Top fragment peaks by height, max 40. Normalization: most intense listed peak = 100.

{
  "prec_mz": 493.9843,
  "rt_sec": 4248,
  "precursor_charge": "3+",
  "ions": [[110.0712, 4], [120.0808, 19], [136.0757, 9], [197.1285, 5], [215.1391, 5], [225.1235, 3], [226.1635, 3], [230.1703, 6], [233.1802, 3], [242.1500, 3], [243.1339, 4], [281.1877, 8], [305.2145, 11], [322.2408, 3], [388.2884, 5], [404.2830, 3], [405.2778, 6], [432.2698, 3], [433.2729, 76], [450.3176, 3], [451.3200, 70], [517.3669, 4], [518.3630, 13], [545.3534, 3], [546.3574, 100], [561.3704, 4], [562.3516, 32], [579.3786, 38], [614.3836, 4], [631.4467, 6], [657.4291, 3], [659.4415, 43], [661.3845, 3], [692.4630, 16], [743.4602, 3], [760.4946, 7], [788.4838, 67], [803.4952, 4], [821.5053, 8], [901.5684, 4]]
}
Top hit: [TMTpro]-QLLELQK[TMTpro] (prob. 0.85); or [TMTpro]-QLLEIQK[TMTpro] (prob. 0.15)
Mass alone cannot separate the I and L versions.
Calculated mass: 1478.9318 Da; Mass error: -0.5 ppm; Share of listed intensity explained: 84%; Bond coverage: 6 of 6; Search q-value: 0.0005; Observed mass: 1478.931 Da
Assigned peaks, taking the likeliest candidate: 546.3574 [b2]; 433.2729 [b1]; 451.3200 [y1]; 788.4838 [b4]; 659.4415 [b3]; 579.3786 [y2]; 562.3516 [y2-NH3]; 692.4630 [y3]; 518.3630 [a2]; 305.2145 [cleaved tag]; 821.5053 [y4]; 405.2778 [a1]; 631.4467 [a3]; 215.1391 [LE-CO internal]; 243.1339 [LE internal]; 561.3704 [y2-H2O]; 803.4952 [y4-H2O]; 901.5684 [b5]; 242.1500 [LQ internal]; 226.1635 [y1++]; 225.1235 [LE-H2O internal]

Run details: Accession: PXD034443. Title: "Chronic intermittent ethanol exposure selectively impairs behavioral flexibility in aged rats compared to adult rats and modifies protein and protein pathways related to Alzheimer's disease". Organism of origin: Rattus norvegicus. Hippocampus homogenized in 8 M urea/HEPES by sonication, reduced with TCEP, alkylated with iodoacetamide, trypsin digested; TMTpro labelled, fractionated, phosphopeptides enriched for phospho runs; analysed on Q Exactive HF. Protein digestion was performed with trypsin. The mass spectrometer was Q Exactive HF.